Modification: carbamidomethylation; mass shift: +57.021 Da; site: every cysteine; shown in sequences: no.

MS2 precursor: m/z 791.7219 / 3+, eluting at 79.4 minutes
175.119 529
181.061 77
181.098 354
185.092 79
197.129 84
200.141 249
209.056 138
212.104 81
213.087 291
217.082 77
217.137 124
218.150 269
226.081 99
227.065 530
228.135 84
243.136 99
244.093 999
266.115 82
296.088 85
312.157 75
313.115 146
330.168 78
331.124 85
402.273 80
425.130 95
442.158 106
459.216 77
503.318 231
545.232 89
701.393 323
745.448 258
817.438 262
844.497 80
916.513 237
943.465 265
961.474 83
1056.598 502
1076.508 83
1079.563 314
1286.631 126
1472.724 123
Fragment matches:
185.092	int. DP-CO
200.141	y2-H2O
213.087	int. DP
217.082	int. SE
218.150	y2
226.081	b2-H2O
227.065	b2-NH3
243.136	int. EI
244.093	b2
312.157	int. PDV
313.115	b3-H2O
330.168	int. SEI
331.124	b3
402.273	y4
442.158	b4-H2O
503.318	y5
545.232	int. KWDD
745.448	y7
844.497	y8
1056.598	y10
1286.631	y12
1472.724	y13
Best match: DQSEIEAKWDDPDVEITAIAK
Chance of being right: 99%
Alternatives: none close
Intensity explained: 58%
Backbone bonds with an ion: 10 of 20
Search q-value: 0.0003
Precursor neutral mass: 2372.144 Da
Residues whose order the peaks leave open: D1-Q2, E4-K8, P12-D13, E15-I16, A18-I19, A20-K21

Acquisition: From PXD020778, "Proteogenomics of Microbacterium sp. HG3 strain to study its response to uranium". Organism(s): Microbacterium sp. Sample conditions: strain: HG3. Peptides were generated by digestion with trypsin. The instrument was Q Exactive HF.